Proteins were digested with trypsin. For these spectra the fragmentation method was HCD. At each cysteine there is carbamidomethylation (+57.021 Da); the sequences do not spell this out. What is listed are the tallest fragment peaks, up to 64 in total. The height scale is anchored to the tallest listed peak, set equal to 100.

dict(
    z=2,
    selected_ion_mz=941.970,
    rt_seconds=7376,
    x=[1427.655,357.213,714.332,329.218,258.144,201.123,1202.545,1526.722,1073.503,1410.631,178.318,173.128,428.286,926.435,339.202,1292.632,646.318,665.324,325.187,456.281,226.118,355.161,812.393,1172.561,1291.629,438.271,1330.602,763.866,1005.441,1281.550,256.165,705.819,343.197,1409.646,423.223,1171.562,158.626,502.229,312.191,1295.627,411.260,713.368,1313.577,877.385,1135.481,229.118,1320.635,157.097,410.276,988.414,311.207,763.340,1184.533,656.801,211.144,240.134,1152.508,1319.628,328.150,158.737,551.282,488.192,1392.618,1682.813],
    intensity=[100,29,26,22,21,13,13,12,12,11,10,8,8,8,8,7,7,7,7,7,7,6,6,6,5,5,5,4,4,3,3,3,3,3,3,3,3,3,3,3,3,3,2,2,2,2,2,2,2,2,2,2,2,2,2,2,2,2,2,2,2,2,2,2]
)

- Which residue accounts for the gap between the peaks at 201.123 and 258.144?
  They sit 57.021 apart, and that matches glycine (G) (residue mass 57.021).

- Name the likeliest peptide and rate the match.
  SIGVVPQEFNFNQFEK (0.99)

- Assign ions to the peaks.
  157.097 = internal GV; 173.128 = a2; 201.123 = b2; 226.118 = internal PQ; 240.134 = b3-H2O; 256.165 = internal GVV; 258.144 = b3; 325.187 = internal VPQ; 329.218 = a4; 339.202 = b4-H2O; 355.161 = internal PQE; 357.213 = b4; 423.223 = y3; 428.286 = a5; 438.271 = b5-H2O; 456.281 = b5; 502.229 = internal PQEF; 551.282 = y4; 656.801 = y10-H2O²⁺; 665.324 = y5; 705.819 = y11-NH3²⁺; 714.332 = y11²⁺; 763.340 = internal PQEFNF; 763.866 = y12²⁺; 812.393 = y6; 926.435 = y7; 1073.503 = y8; 1184.533 = y9-H2O; 1202.545 = y9; 1313.577 = y10-NH3; 1330.602 = y10; 1409.646 = y11-H2O; 1410.631 = y11-NH3; 1427.655 = y11; 1526.722 = y12; 1682.813 = y14